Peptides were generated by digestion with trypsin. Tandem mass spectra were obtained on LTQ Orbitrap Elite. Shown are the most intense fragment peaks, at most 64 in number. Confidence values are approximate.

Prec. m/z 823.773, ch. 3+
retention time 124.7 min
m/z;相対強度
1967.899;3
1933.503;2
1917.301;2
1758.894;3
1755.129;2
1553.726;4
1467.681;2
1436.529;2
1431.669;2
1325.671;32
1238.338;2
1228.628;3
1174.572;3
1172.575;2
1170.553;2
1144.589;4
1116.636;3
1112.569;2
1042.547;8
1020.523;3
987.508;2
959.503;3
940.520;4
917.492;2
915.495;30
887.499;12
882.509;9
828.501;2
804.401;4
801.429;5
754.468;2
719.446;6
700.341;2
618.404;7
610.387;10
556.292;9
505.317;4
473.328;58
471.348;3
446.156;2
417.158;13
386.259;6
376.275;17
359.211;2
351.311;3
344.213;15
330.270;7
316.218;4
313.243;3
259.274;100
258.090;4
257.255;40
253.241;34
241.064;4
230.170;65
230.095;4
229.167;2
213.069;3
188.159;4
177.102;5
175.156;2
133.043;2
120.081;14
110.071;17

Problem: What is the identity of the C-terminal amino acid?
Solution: That is lysine (K).

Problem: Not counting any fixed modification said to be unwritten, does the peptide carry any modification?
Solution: Yes, a TMT 6/10/11-plex tag on the N-terminus, a TMT 6/10/11-plex tag on K7, carbamidomethylation on C10 and a TMT 6/10/11-plex tag on K15.

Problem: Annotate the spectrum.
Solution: 230.170 intact tag | 1325.671 y8 | 376.275 y1 | 344.213 b1 | 556.292 b3 | 882.509 y5 | 1042.547 y6 | 618.404 y3 | 719.446 y4 | 316.218 a1 | 505.317 y2 | 1228.628 y7 | 133.043 C(cam) immonium | 700.341 b5

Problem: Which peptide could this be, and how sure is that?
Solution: [TMT6plex]-NPDGSSK[TMT6plex]PWC[Carbamidomethyl]YTLEK[TMT6plex]
Estimated confidence: almost certain

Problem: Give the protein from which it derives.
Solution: Plasminogen (MGAL_10B026078, A0A8B6ERH6), residues 233 to 247.

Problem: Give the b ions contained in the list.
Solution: b1, b3 and b5.

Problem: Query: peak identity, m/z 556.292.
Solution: m/z 556.292: b3, the first 3 residues (NPD), charge 1+.